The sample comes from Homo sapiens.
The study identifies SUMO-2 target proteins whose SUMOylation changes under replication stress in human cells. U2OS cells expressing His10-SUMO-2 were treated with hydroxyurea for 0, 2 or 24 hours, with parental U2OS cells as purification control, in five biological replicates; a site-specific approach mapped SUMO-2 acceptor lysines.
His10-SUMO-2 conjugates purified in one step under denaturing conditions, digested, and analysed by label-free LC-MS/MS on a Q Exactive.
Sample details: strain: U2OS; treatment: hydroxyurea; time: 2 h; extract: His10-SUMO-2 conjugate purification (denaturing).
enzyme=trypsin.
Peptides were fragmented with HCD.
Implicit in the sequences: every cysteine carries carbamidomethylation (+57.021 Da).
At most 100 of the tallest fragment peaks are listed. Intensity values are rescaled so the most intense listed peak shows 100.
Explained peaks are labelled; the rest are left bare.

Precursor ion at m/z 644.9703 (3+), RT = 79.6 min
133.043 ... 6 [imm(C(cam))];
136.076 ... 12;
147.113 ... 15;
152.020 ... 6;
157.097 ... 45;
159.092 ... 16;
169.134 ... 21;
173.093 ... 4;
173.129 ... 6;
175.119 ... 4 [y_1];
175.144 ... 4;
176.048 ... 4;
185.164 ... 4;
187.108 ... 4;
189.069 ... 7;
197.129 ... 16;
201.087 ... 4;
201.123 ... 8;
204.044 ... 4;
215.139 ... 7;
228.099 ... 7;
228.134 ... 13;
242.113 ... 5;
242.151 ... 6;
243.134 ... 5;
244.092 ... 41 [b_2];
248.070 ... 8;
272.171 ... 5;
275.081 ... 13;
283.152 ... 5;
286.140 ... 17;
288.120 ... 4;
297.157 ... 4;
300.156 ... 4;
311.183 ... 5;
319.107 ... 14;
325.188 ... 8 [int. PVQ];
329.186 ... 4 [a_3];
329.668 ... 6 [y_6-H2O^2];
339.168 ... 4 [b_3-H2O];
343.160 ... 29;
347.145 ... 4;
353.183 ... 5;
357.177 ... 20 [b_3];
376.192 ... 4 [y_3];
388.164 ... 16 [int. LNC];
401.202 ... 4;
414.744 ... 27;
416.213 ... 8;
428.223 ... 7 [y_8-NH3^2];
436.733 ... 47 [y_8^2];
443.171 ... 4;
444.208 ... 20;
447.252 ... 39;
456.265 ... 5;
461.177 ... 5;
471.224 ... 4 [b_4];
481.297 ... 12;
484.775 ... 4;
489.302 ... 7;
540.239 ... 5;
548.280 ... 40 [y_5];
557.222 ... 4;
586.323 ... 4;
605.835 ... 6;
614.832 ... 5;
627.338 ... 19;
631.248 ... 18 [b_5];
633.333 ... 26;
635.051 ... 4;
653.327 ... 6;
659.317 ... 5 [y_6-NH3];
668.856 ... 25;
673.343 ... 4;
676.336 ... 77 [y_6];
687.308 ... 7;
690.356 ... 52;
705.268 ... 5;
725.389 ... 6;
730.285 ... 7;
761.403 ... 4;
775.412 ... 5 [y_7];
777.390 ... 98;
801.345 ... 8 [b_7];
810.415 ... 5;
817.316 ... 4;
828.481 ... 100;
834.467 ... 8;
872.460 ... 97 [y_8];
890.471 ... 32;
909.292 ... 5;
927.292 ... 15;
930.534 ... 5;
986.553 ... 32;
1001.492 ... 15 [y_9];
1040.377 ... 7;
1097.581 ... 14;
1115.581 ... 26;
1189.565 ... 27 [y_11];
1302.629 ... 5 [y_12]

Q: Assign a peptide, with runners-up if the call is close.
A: (carb)-AELNCLGMEPVQTANSR - 0.99

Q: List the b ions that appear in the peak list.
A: b2, b3, b4, b5 and b7.